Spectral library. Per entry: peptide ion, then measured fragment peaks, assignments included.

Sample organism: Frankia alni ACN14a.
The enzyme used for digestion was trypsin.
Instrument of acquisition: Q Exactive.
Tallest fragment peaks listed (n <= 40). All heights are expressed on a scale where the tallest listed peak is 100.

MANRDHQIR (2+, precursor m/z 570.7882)
104.053[12] [Imm-M]
175.090[8] [a2]
175.119[62] [y1]
215.390[20]
363.161[6] [b6(2+)]
427.187[27] [b7(2+)]
461.233[8] [y7-NH3(2+)]
496.754[10] [y8-NH3(2+)]
541.276[7]
553.326[81] [y4]
556.267[100]
561.782[11] [precursor-H2O(2+)]
562.277[55] [precursor-NH3(2+)]
588.257[54] [b5]
668.352[9] [y5]
725.316[11] [b6]
853.386[8] [b7]
921.461[8] [y7-NH3]
938.463[18] [a8]
966.466[10] [b8]
Chance of being right: 99%

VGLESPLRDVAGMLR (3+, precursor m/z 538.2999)
129.102[5] [a2]
143.118[5] [int. GL-CO]
157.097[12] [b2]
169.134[25]
171.113[5] [int. GL]
175.119[16] [y1]
215.139[4] [int. LE-CO]
217.137[18] [int. ML-CO]
243.134[4] [int. LE]
245.131[4] [int. ML]
270.182[3] [b3]
271.178[3] [y2-NH3]
301.059[3]
322.188[6]
367.685[27]
403.213[3]
416.211[78]
476.265[8] [y4]
510.236[3]
547.302[7] [y5]
555.808[4] [y10-NH3(2+)]
564.321[18] [y10(2+)]
599.332[3]
607.837[50] [y11(2+)]
637.307[7]
642.873[3]
646.374[6] [y6]
663.356[7]
672.359[40] [y12(2+)]
692.406[4]
728.901[21] [y13(2+)]
734.362[29]
748.408[3] [y14-H2O(2+)]
748.909[5] [y14-H2O(2+) 13C]
757.412[100] [y14(2+)]
761.400[3] [y7]
805.420[5]
831.415[37]
868.453[3]
1110.596[3]
Chance of being right: 99%